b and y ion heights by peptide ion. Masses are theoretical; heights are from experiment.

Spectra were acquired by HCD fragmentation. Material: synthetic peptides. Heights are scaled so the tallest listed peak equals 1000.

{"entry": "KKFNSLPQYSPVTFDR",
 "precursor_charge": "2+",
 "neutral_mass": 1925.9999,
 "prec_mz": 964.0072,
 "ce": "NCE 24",
 "mz": [175.1190,718.4246,899.9598,1209.5898],
 "int": [333,833,333,1000],
 "assignment": ["y(1)","b(6)","y(15)++","y(10)"]}

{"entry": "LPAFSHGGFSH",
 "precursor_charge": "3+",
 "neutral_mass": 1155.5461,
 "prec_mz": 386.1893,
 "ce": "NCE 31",
 "mz": [156.0768,211.1441,243.1088,321.1432,364.6592,390.1772,429.2496,438.1934,447.1987,473.7119,504.2201,522.2383,641.2791,728.3110,875.3795,946.4166],
 "int": [1000,140,230,370,380,50,40,440,120,700,660,280,210,240,110,70],
 "assignment": ["y(1)","b(2)","y(2)","y(6)++","y(7)++","y(3)","b(4)","y(8)++","y(4)","y(9)++","y(5)","y(10)++","y(6)","y(7)","y(8)","y(9)"]}

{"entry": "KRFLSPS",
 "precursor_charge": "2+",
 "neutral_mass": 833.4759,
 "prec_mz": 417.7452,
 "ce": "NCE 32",
 "mz": [203.1026,285.2033,290.1347,316.6976,365.2239,432.2718,545.3558,632.3879,706.3882],
 "int": [1000,60,80,20,130,60,170,420,30],
 "assignment": ["y(2)","b(2)","y(3)","b(5)++","b(6)++","b(3)","b(4)","b(5)","y(6)"]}

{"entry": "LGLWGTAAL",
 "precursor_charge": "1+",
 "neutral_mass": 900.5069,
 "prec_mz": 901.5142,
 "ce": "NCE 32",
 "mz": [171.1128,203.1390,274.1761,284.1969,432.2453,470.2762,527.2977,618.3246,628.3453,699.3824,770.4196],
 "int": [241,301,205,807,265,1000,807,650,603,687,855],
 "assignment": ["b(2)","y(2)","y(3)","b(3)","y(5)","b(4)","b(5)","y(6)","b(6)","b(7)","b(8)"]}